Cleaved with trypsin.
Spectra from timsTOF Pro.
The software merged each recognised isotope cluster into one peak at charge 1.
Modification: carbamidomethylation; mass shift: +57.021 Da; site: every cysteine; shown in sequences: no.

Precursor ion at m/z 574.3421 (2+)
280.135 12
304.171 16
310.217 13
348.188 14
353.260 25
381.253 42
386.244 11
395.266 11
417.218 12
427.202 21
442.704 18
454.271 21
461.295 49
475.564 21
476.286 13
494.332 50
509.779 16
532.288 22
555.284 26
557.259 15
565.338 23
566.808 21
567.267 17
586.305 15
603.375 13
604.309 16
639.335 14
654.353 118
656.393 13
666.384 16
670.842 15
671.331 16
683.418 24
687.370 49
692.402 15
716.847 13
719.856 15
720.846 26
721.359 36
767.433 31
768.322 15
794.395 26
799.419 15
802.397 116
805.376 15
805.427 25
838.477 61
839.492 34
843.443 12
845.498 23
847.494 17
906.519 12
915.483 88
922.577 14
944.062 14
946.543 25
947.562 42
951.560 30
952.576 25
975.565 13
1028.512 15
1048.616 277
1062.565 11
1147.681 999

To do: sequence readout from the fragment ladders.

Taking the precursor at m/z 574.3421 with its charge of 2+, we get a neutral mass of 1146.670 Da.

y ions in order from the C-terminus, measured from water plus a proton (19.018):
y? 555.284: +536.266 = a gap, not read here
y? 654.353: +99.069 = V
y? 767.433: +113.080 = L/I
y? 838.477: +71.044 = A
y? 951.560: +113.083 = L/I
y? 1048.616: +97.056 = P
MH+ - last y ion: 99.06 = V

b series, read from the N-terminus, starting from a proton (1.007):
b? 310.217: +309.210 = a gap, not read here
b? 381.253: +71.036 = A
b? 494.332: +113.079 = L/I

Combined: VPLALV[536.266]. These steps give only the mass of each gap. Each L may be isoleucine.

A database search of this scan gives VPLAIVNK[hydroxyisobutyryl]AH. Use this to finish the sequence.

NK[hydroxyisobutyryl]AH accounts for the 536.266 gap (calc. 536.271).
The whole peptide comes to 1146.676 Da, against 1146.670 measured.

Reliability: 90%
What each peak is: 555.284 is y4, 654.353 is y5, 767.433 is y6, 838.477 is y7, 951.560 is y8, 476.286 is y8++, 1048.616 is y9, 310.217 is b3, 381.253 is b4, 494.332 is b5, 461.295 is b8++, 565.338 is precursor-H2O++, 1147.681 is precursor, 395.266 is int(PLAI)